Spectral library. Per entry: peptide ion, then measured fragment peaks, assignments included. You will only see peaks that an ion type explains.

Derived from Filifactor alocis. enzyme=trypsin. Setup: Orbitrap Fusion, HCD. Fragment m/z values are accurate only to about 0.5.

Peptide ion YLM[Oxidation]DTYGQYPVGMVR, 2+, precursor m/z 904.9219
175.2; 0.128 [y1]
249.1; 0.473 [a2]
274.1; 0.145 [y2]
277.2; 0.250 [b2]
424.1; 0.140 [b3]
462.2; 0.377 [y4]
539.3; 0.098 [b4]
622.2; 0.234 [b5-H2O]
640.3; 0.164 [b5]
658.3; 0.813 [y6]
659.3; 0.259 [y6 isotope]
785.3; 0.107 [b6-H2O]
803.3; 0.106 [b6]
821.4; 0.563 [y7]
822.3; 0.215 [y7 isotope]
949.4; 0.136 [y8]
988.3; 0.109 [b8]
989.4; 0.113 [y9-NH3]
1006.4; 1.000 [y9]
1007.4; 0.338 [y9 isotope]
1169.5; 0.606 [y10]
1170.4; 0.402 [y10 isotope]
1270.5; 0.264 [y11]
1271.4; 0.110 [y11 isotope]
1385.6; 0.435 [y12]
1532.6; 0.108 [y13]
1533.4; 0.094 [y13 isotope]
Estimated confidence: secure

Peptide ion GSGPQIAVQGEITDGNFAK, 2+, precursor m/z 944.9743
365.0; 0.085 [y3]
427.1; 0.139 [b5]
512.1; 0.266 [a6]
522.2; 0.251 [b6-H2O]
536.2; 0.527 [y5]
537.2; 0.132 [y5 isotope]
540.2; 0.350 [b6]
593.3; 0.175 [b7-H2O]
594.3; 0.084 [b7-H2O isotope]
611.3; 0.326 [b7]
612.3; 0.078 [b7 isotope]
651.2; 0.250 [y6]
692.3; 0.272 [b8-H2O]
710.3; 0.174 [b8]
752.4; 0.338 [y7]
838.4; 0.115 [b9]
844.4; 0.171 [y16++]
865.3; 0.310 [y8]
866.3; 0.083 [y8 isotope]
994.5; 0.126 [y9]
1051.4; 1.000 [y10]
1052.3; 0.555 [y10 isotope]
1179.4; 0.661 [y11]
1180.5; 0.260 [y11 isotope]
1278.5; 0.782 [y12]
1279.5; 0.510 [y12 isotope]
1332.5; 0.138 [y13-NH3]
1349.5; 0.961 [y13]
1350.5; 0.678 [y13 isotope]
1462.6; 0.238 [y14]
1463.6; 0.187 [y14 isotope]
Estimated confidence: secure

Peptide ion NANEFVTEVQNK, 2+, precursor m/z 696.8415
147.1; 0.181 [y1]
158.0; 0.519 [a2]
186.0; 0.528 [b2]
261.2; 0.264 [y2]
283.0; 0.159 [b3-NH3]
300.2; 0.144 [b3]
389.1; 0.222 [y3]
412.0; 0.253 [b4-NH3]
429.2; 0.354 [b4]
488.2; 0.188 [y4]
576.1; 0.199 [b5]
617.4; 0.157 [y5]
675.1; 0.153 [b6]
718.3; 1.000 [y6]
719.4; 0.529 [y6 isotope]
817.3; 0.630 [y7]
818.4; 0.394 [y7 isotope]
964.4; 0.526 [y8]
1093.5; 0.264 [y9]
1207.6; 0.336 [y10]
1208.5; 0.189 [y10 isotope]
Estimated confidence: secure